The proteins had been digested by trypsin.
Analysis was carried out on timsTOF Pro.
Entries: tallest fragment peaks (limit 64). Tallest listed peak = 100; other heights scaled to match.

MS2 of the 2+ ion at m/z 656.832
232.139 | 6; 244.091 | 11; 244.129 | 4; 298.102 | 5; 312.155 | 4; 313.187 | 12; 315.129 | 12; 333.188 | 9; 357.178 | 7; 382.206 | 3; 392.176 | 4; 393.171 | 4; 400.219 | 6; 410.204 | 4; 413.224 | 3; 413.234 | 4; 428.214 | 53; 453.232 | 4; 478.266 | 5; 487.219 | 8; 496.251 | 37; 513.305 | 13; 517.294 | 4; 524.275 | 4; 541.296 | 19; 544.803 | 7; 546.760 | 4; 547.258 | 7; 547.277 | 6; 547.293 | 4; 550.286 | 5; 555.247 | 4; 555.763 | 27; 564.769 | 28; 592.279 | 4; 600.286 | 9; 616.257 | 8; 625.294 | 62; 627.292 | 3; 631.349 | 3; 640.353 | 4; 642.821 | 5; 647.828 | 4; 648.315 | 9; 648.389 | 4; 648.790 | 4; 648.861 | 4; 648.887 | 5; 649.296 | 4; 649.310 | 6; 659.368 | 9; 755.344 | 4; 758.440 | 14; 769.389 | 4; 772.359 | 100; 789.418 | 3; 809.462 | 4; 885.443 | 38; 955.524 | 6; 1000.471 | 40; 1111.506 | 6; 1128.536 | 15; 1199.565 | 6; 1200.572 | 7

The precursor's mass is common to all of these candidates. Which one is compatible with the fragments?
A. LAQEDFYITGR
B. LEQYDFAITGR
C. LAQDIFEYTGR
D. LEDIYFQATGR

It's C: LAQDIFEYTGR.

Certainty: 99%
Labelled peaks:
y2: 232.14
y3: 333.19
y4: 496.25
y5: 625.29
y6: 772.36
y7: 885.44
y8: 1000.47
y9: 1128.54
y9^2: 564.77
y10: 1199.57
y10^2: 600.29
b3: 313.19
b4: 428.21
b5: 541.30
y9-NH3: 1111.51
y9-H2O^2: 555.76
b4-H2O: 410.20
b5-NH3: 524.28
a4: 400.22
a5: 513.31
p-H2O^2: 647.83
p-NH3^2: 648.32
int(QD): 244.09
int(AQD): 315.13
int(QDI): 357.18
y10 isotope: 1200.57